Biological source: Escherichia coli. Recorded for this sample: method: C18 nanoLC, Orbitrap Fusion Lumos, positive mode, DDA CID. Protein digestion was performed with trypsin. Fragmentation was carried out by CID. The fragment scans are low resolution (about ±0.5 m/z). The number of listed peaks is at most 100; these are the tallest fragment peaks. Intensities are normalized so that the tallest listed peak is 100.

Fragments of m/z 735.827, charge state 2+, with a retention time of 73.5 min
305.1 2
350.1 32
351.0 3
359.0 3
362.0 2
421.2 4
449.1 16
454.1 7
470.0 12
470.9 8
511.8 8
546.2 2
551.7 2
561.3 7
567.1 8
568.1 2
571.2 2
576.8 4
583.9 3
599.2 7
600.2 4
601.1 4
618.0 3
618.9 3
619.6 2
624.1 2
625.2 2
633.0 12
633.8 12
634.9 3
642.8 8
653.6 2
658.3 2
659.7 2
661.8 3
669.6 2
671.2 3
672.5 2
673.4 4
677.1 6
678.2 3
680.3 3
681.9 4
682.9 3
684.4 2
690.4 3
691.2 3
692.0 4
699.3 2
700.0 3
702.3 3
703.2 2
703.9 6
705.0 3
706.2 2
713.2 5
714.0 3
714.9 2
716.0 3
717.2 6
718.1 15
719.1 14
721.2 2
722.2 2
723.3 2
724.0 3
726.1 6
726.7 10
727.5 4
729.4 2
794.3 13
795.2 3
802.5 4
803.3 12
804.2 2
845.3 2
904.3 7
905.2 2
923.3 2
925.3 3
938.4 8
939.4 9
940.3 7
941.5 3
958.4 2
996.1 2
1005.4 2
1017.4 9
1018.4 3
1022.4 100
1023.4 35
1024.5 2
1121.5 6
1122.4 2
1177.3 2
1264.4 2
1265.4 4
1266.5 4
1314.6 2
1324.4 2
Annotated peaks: 454.1 [y3] | 567.1 [y4] | 680.3 [y5] | 794.3 [y7] | 925.3 [y8] | 1022.4 [y9] | 511.8 [y9++] | 1121.5 [y10] | 350.1 [b3] | 449.1 [b4] | 546.2 [b5] | 677.1 [b6] | 904.3 [b9] | 1017.4 [b10] | 1177.3 [b11] | 1324.4 [b12] | 421.2 [a4] | 726.7 [prec-H2O++] | 351.0 [b3 13C] | 568.1 [y4 13C] | 795.2 [y7 13C] | 905.2 [b9 13C] | 1018.4 [b10 13C] | 1023.4 [y9 13C] | 1122.4 [y10 13C]
Best candidate: DAM[+31.9898]VPMGGLLC[+57.0215]M[+15.9949]K, probability 90%
Modifications: dioxidation on M3, carbamidomethylation on C11 and oxidation on M12 | Intensity explained: 48% | From protein: Tryptophanase (tnaA, Q8XB34) | Protein positions: 271-283 | Protein's organism: Escherichia coli | Neutral mass: 1469.639 Da | Order not fixed by the main ion series: D1-M3